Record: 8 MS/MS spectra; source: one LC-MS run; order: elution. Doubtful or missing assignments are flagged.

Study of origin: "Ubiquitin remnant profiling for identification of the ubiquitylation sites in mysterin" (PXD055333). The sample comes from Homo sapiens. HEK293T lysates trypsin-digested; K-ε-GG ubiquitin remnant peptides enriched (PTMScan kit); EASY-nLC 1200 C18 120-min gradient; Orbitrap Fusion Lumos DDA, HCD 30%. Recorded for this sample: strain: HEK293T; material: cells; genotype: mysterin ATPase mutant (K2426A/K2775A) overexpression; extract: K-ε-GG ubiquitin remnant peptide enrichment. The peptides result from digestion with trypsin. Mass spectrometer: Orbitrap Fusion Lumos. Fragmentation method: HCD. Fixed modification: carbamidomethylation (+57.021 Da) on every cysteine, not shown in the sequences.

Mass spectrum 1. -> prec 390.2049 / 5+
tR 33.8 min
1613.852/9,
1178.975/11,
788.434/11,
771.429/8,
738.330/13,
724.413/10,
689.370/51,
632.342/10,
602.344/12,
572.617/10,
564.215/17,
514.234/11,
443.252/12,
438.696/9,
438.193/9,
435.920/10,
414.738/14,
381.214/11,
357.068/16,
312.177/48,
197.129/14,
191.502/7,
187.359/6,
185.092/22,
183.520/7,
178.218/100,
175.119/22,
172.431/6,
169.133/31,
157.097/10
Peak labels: 175.119 y1 +R; 312.177 y2 +H; 514.234 y4 +SD; 738.330 y6 +SH; 438.193 y7++ +H; 438.696 y7++ isotope
Possible peptides: {"K[+114.0429]LPKGTVSFHSHSDHR": "55%", "KLPK[+114.0429]GTVSFHSHSDHR": "30%"}

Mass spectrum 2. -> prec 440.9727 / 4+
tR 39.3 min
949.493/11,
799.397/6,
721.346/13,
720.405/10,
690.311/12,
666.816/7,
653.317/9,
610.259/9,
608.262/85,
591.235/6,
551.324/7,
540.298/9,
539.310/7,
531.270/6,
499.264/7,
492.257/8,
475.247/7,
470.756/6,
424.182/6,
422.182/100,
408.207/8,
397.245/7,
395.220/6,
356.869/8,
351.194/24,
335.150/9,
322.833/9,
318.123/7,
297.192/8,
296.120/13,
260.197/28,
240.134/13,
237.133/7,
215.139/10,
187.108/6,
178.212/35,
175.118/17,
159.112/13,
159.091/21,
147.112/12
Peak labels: 175.118 y1 +R; 335.150 y2 +C; 422.182 y3 +S; 608.262 y4 +W; 721.346 y5 +I; 318.123 y2-NH3; 591.235 y4-NH3; 296.120 y4-NH3++; 297.192 b3-H2O; 397.245 b4-NH3; 159.112 int. SV-CO; 187.108 int. SV; 237.133 int. VH; 159.091 imm. W
Possible peptides: {"KSVVHCSK[+114.0429]IWSCR": "90%", "K[+114.0429]SVVHCSKIWSCR": "10%"}

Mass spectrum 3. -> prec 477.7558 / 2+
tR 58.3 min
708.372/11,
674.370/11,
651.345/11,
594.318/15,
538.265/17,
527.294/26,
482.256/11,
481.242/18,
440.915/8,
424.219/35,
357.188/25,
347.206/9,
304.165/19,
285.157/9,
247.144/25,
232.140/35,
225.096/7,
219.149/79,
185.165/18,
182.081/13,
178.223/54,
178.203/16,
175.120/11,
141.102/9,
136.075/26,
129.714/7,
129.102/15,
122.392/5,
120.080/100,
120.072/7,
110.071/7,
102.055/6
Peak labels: 182.081 y1 +Y; 424.219 y2 +K[+114.0429]; 538.265 y3 +N; 651.345 y4 +I; 708.372 y5 +G; 247.144 b2 +VF; 304.165 b3 +G; 219.149 a2; 285.157 int. GIN; 357.188 int. NK[+114.0429]; 527.294 int. GINK[+114.0429]; 120.080 imm. F; 136.075 imm. Y
Possible peptides: {"VFGINK[+114.0429]Y": "99%"}

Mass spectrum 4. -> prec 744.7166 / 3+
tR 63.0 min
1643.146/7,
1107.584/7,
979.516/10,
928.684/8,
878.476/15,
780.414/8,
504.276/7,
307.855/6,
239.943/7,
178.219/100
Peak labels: 504.276 y4; 878.476 y8; 979.516 y9 +T; 1107.584 y10 +Q
Possible peptides: {"GGENVK[+114.0429]AINQQTGAFVEISR": "60%"}

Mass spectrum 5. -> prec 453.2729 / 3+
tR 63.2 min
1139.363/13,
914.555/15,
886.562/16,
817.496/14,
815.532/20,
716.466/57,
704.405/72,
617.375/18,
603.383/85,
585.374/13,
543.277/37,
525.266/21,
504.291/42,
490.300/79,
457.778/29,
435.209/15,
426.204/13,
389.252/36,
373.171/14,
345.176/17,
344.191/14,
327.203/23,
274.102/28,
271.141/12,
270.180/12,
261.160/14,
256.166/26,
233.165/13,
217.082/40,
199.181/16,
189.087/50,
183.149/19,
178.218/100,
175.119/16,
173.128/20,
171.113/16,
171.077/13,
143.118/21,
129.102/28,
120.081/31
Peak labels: 389.252 y2 +K[+114.0429]K; 490.300 y3 +T; 603.383 y4 +L; 716.466 y5 +L; 815.532 y6 +V; 886.562 y7 +A; 217.082 b2 +SE; 274.102 b3 +G; 373.171 b4 +V; 543.277 b6 +VA; 129.102 y1-H2O; 585.374 y4-H2O; 525.266 b6-H2O; 189.087 a2; 345.176 a4; 143.118 int. VA-CO; 171.113 int. VA; 256.166 int. GVV; 270.180 int. VVA; 327.203 int. GVVA; 344.191 int. TK[+114.0429]
Possible peptides: {"SEGVVAVLLTK[+114.0429]K": "95%"}

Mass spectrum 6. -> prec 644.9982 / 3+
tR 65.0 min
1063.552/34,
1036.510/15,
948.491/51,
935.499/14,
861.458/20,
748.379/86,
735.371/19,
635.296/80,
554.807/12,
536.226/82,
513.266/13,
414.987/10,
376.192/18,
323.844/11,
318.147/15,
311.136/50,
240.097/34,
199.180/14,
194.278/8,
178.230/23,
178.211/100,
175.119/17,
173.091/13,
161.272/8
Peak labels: 175.119 y1 +R; 376.192 y3 +NS; 536.226 y4 +C; 635.296 y5 +V; 318.147 y5++; 748.379 y6 +L; 861.458 y7 +L; 948.491 y8 +S; 240.097 b2-H2O; 311.136 b3-H2O; 173.091 int. AT
Possible peptides: {"EQALEATK[+114.0429]SLLVCNSR": "90%"}

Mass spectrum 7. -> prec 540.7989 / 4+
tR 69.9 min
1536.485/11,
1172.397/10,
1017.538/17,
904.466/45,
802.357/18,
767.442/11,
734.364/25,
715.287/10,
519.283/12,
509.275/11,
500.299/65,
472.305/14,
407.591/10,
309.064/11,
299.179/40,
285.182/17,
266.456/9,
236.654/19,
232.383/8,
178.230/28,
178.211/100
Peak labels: 734.364 y5; 904.466 y7 +GI; 1017.538 y8 +L; 509.275 y8++; 500.299 b4; 299.179 b5++ +P; 767.442 b7 +LG; 472.305 a4
Possible peptides: {"FRPVPLGQTFLGIK[+114.0429]CANK": "85%"}

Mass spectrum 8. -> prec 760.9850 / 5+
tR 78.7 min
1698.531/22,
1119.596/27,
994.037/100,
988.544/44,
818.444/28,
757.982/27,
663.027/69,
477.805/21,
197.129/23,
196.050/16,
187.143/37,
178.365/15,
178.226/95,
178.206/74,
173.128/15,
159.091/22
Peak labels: 818.444 y8; 988.544 y10 +GL; 994.037 y18++; 663.027 y18+++; 159.091 imm. W
Possible peptides: {"QLQDMQDVGKVDAAWEPSK[+114.0429]NTLIMGLGTQGAEKK": "60%"}